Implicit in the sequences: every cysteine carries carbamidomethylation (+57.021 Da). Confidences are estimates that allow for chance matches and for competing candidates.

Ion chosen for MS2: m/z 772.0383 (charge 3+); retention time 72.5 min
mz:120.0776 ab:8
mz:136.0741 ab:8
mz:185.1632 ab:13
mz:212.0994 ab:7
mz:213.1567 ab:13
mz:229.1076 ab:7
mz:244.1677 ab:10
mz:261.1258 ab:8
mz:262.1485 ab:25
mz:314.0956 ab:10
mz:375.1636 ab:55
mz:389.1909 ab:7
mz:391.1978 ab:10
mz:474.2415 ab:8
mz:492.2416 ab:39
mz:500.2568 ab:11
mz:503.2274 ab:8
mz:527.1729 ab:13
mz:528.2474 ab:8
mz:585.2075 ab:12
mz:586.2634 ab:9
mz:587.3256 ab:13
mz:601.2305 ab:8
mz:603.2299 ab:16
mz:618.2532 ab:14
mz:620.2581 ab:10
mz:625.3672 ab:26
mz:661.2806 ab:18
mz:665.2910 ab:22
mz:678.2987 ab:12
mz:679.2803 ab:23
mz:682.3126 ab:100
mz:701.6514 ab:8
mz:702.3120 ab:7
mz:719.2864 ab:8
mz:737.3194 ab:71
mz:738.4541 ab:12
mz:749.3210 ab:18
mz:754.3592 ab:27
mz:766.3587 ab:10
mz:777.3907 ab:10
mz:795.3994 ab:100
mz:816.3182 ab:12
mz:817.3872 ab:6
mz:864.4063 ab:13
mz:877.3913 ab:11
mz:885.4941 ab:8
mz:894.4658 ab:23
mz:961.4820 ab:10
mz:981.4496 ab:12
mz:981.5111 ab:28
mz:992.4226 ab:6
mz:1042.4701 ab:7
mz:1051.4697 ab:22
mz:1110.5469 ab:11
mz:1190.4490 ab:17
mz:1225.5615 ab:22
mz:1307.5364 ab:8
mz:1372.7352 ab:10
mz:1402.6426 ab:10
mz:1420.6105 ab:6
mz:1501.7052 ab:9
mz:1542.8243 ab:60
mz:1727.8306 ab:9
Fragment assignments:
262.1485,y2 +SR
391.1978,y3 +E
492.2416,y4 +T
682.3126,y5 +W[Trp->Kynurenin]
795.3994,y6 +L
894.4658,y7 +V
981.5111,y8 +S
1110.5469,y9 +E
1225.5615,y10 +D
864.4063,y14++
1051.4697,y17++ +PYN
213.1567,b2 +LV
587.3256,b5 +PYN
961.4820,b8 +PNY
1420.6105,b12
665.2910,y5-NH3
777.3907,y6-H2O
389.1909,y6-H2O++
1042.4701,y17-H2O++
1402.6426,b12-H2O
1501.7052,b13-H2O
185.1632,a2
766.3587,prec-NH3+++
261.1258,PY internal
375.1636,PYN internal
503.2274,PNYQ internal
586.2634,PYNPN internal
618.2532,PNYQD internal
749.3210,PYNPNY internal
136.0741,Y immonium
Candidate: LVPYNPNYQDESVLW[Trp->Kynurenin]TESR
Certainty: 90%
Runners-up: none
Chemical formula: C103H152N26O35 | Theoretical neutral mass: 2313.0913 Da | Intensity explained: 56% | Backbone bonds with an ion: 12 of 18 | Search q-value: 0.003

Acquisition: Sample details: organism: Hordeum vulgare; strain: Golden Promise; material: embryo; extract: phosphopeptide enrichment (HAMMOC, titania). The proteins were cleaved with trypsin. Which instrument? TripleTOF 5600.